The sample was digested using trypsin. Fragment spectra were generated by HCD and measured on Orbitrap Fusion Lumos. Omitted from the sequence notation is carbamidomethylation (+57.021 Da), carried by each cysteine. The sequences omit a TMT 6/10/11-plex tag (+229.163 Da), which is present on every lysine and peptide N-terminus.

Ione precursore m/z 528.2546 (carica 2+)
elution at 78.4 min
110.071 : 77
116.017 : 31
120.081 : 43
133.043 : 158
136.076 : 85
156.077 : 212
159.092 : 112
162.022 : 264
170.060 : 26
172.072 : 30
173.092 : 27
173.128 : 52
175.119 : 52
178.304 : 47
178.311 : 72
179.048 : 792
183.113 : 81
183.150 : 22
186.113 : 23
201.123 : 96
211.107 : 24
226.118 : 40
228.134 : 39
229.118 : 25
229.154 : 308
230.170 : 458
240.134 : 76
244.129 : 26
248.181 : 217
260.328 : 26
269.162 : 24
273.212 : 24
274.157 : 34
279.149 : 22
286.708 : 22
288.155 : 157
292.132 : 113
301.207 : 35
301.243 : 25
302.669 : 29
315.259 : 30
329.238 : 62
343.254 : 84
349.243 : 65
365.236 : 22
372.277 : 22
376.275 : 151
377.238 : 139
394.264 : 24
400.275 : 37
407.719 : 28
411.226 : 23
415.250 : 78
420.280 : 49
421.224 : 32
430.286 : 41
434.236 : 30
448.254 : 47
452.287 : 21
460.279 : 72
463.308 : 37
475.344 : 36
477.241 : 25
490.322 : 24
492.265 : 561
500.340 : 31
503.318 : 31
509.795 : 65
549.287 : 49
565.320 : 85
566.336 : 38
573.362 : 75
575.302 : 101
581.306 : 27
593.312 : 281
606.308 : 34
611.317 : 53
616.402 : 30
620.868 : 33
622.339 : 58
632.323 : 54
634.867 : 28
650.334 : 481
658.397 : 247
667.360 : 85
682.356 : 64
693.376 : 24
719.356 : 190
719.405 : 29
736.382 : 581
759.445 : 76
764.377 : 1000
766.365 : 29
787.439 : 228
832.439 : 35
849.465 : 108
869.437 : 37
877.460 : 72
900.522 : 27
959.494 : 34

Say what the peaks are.
179.048 is y1 +C, 292.132 is y2 +L, 377.238 is b1 +F, 492.265 is b2 +D, 593.312 is b3 +T, 650.334 is b4 +G, 764.377 is b5 +N, 877.460 is b6 +L, 575.302 is b3-H2O, 632.323 is b4-H2O, 349.243 is a1, 565.320 is a3, 622.339 is a4, 736.382 is a5, 849.465 is a6, 120.081 is F immonium, 133.043 is C(cam) immonium, 230.170 is whole tag

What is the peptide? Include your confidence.
FDTGNLC
Confidence in the match: 98%
Alternative assignments: none close

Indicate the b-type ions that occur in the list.
b1, b2, b3, b4, b5 and b6.

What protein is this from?
Small ribosomal subunit protein eS4 (Rps4x, P62702), residues 175 to 181 (other genes whose proteins hold it: 1).

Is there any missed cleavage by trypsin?
Count: 0.

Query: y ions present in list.
y1 and y2.